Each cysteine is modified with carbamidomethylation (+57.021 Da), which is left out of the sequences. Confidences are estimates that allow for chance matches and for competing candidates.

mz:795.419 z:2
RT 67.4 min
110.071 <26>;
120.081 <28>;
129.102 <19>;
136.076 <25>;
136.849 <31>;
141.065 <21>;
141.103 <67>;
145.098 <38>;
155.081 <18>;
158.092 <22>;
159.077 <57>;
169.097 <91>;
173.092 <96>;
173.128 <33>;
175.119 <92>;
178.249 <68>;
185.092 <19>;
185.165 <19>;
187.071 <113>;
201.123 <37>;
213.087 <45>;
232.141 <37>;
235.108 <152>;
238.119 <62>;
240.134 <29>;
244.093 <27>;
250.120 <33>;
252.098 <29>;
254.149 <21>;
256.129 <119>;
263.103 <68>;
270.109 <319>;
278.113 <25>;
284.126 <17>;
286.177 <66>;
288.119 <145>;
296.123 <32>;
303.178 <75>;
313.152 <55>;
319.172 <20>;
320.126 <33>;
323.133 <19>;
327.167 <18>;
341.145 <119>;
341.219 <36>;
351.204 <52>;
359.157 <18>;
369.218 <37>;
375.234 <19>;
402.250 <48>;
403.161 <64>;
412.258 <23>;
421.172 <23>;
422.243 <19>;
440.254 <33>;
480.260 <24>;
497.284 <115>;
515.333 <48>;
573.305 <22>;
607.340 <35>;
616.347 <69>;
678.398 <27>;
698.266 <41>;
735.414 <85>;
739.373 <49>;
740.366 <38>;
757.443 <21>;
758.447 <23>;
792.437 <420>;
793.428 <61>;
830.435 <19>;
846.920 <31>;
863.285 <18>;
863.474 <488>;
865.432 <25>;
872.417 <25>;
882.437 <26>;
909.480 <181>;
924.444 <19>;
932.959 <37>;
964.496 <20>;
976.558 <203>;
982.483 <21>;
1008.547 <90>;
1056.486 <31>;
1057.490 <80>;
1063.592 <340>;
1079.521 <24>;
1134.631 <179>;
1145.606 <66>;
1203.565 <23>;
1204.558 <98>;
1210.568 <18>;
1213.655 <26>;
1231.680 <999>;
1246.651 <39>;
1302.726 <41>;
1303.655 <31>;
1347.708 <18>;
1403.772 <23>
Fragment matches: 175.119 is y1, 232.141 is y2, 303.178 is y3, 402.250 is y4, 515.333 is y5, 678.398 is y6, 735.414 is y7, 792.437 is y8, 863.474 is y9, 976.558 is y10, 1063.592 is y11, 1134.631 is y12, 1231.680 is y13, 616.347 is y13^2, 1302.726 is y14, 1403.772 is y15, 187.071 is b2, 288.119 is b3, 359.157 is b4, 158.092 is y1-NH3, 607.340 is y13-H2O^2, 270.109 is b3-H2O, 341.145 is b4-H2O, 1057.490 is b12-H2O, 159.077 is a2, 141.103 is internal AP-CO, 145.098 is internal TA-CO, 155.081 is internal TA-H2O, 169.097 is internal AP, 173.092 is internal TA, 173.128 is internal SL-CO, 201.123 is internal SL, 238.119 is internal PAS-H2O, 240.134 is internal APA, 256.129 is internal PAS, 278.113 is internal GGY, 327.167 is internal APAS, 341.219 is internal LVAG, 440.254 is internal PASLA, 136.076 is imm. Y
Peptide call: GETAPASLAGGYLVAGR (99%)
Bonds covered: 15 of 16

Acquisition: Derived from Moorella thermoacetica ATCC 39073. Protein digestion was performed with trypsin. How were the spectra acquired? On Orbitrap Fusion Lumos, using HCD.